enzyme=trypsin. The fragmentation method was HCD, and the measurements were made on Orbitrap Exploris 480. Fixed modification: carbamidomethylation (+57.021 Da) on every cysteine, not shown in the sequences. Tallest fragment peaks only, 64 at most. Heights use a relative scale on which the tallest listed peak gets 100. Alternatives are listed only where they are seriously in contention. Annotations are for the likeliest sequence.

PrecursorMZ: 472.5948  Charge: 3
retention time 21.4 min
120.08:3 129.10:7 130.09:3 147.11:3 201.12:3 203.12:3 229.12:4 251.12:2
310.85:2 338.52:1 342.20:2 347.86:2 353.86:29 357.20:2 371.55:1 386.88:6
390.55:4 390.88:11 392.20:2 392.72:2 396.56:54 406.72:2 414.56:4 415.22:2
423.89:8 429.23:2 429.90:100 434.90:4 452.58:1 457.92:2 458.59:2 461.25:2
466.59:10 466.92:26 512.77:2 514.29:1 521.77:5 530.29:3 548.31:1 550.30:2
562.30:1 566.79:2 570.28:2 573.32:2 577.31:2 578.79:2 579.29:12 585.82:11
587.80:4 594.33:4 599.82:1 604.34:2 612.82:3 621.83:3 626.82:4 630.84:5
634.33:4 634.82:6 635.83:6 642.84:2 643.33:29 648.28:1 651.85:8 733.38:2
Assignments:
y1-H2O: 129.10
y1-NH3: 130.09
y1: 147.11
a2: 201.12
b2: 229.12
b6²⁺: 342.20
y10³⁺: 396.56
b7²⁺: 406.72
y11³⁺: 434.90
precursor-H2O³⁺: 466.59
precursor-NH3³⁺: 466.92
y8-H2O²⁺: 514.29
y9-NH3²⁺: 550.30
b10-NH3²⁺: 562.30
y10-NH3²⁺: 585.82
y10²⁺: 594.33
y5: 604.34
b11-NH3²⁺: 626.82
y11-H2O²⁺: 642.84
y11-NH3²⁺: 643.33
y11²⁺: 651.85
y6: 733.38
Rank 1: IDAARRETRAEK - probable
Modified residues: none; Molecular formula: C57H102N22O20; Theoretical neutral mass: 1414.7641 Da; Intensity explained: 41%; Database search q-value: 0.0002; Observed mass: 1414.763 Da